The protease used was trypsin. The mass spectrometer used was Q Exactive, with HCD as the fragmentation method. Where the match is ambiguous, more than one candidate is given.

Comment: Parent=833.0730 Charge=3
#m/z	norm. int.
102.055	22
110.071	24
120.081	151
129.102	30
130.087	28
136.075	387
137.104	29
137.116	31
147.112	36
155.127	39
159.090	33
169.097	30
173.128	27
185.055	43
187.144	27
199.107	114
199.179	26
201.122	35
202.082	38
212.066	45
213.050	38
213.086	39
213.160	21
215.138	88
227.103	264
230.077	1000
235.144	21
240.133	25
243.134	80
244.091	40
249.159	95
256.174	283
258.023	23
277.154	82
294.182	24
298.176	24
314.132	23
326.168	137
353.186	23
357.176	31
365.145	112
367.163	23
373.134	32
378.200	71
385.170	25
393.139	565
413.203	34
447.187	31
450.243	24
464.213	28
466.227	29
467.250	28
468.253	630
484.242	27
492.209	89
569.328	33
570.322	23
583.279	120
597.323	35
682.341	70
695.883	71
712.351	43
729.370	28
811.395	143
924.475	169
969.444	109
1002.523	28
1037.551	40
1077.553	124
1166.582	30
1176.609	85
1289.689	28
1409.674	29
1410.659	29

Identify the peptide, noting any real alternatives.
DNYVPEVSALDQEIIEVDPDTK(+8) [confident, 99%]

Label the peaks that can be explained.
102.055: imm(E)
136.075: imm(Y)
137.116: y1-H2O
155.127: y1
199.107: PE-CO internal
202.082: a2
212.066: b2-H2O
213.050: b2-NH3
213.086: DP internal
215.138: EI-CO internal
227.103: PE internal
230.077: b2
243.134: EI internal
244.091: DQ internal
256.174: y2
314.132: PDT internal
326.168: VPE internal
353.186: y3-H2O
357.176: LDQ internal
365.145: a3
373.134: DQE internal
393.139: b3
413.203: PEVS internal
450.243: y4-H2O
464.213: a4
468.253: y4
484.242: PEVSA internal
492.209: b4
583.279: y5
597.323: PEVSAL internal
682.341: y6
811.395: y7
924.475: y8
1037.551: y9
1409.674: y12

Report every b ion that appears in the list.
b2, b3 and b4.